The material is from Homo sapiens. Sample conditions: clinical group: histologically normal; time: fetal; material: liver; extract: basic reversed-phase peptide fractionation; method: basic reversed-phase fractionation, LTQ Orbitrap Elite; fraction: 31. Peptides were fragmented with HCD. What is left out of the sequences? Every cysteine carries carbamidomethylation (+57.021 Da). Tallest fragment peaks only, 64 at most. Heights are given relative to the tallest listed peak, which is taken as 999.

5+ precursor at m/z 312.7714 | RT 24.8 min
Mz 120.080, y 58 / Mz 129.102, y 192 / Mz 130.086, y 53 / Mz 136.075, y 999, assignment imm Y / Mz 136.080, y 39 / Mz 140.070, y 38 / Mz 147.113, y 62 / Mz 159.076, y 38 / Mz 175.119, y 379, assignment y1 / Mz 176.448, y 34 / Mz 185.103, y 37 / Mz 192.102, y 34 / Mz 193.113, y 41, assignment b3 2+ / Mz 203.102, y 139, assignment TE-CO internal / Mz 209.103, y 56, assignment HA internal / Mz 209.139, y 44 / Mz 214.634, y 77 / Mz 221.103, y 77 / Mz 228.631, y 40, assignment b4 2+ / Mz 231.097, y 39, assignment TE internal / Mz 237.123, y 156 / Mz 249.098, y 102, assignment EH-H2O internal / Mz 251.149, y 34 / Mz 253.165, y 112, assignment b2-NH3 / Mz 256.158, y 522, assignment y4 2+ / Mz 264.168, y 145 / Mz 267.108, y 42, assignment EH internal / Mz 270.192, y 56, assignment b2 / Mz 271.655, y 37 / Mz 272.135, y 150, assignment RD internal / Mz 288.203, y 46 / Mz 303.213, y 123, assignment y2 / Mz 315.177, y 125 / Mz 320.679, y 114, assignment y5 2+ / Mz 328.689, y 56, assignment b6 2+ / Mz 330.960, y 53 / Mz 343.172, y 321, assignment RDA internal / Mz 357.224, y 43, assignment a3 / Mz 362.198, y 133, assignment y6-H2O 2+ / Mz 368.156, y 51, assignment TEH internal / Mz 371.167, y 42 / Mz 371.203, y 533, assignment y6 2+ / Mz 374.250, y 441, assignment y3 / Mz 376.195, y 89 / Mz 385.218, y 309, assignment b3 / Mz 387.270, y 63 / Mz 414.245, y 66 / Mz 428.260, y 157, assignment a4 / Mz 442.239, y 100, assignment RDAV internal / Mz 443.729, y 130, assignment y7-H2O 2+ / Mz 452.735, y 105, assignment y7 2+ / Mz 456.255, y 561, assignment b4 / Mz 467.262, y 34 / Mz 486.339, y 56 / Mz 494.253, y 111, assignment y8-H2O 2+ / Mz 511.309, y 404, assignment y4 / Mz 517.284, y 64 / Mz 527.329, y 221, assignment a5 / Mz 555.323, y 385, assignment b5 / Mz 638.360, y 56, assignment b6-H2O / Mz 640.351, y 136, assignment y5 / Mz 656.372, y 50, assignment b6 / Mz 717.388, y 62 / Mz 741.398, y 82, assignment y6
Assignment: IRDAVTYTEHAKR
Confidence: secure
Not ruled out: none
Modified residues: none | Calculated mass: 1558.8216 Da | Organism: Homo sapiens | Order taken from the database: I1-R2